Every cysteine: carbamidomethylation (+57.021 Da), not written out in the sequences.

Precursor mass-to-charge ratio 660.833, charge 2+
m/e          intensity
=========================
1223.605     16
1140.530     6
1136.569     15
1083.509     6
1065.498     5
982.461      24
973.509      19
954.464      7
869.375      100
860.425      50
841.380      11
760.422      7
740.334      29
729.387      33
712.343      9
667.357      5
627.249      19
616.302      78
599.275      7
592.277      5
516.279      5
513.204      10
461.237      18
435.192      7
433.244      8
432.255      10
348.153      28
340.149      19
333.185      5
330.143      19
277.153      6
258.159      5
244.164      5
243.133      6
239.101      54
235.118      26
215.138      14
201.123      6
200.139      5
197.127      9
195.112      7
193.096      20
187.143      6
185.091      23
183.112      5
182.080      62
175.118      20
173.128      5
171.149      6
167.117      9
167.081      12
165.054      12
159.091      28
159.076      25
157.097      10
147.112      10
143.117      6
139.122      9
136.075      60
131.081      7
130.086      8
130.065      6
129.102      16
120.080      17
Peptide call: PSYLMLPGESAR
Confidence in the match: 99%
Mods: none; Explained intensity: 39%; Cleavages seen: 8 of 11; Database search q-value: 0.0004; Protein match: Titin (Ttn, A2ASS6); Protein positions: 4633-4644; Species: Mus musculus; Precursor neutral mass: 1319.651 Da; Termini: one end was not made by the enzyme
Matched peaks: imm Y (136.08), a2 (157.10), b2-H2O (167.08), y1 (175.12), b2 (185.09), b3-H2O (330.14), y3 (333.19), b3 (348.15), a4 (433.24), b4 (461.24), b5 (592.28), y6-NH3 (599.28), y6 (616.30), y7 (729.39), y8 (860.43), y9 (973.51), y10 (1136.57), y11 (1223.61)

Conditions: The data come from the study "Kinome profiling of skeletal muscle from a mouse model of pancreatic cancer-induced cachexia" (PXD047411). organism=Mus musculus. Sample details: strain: C57BL/6J; material: quadriceps muscle; extract: multiplexed kinase inhibitor bead enrichment. For digestion, trypsin was used. Recorded with HCD fragmentation (instrument: Q Exactive HF).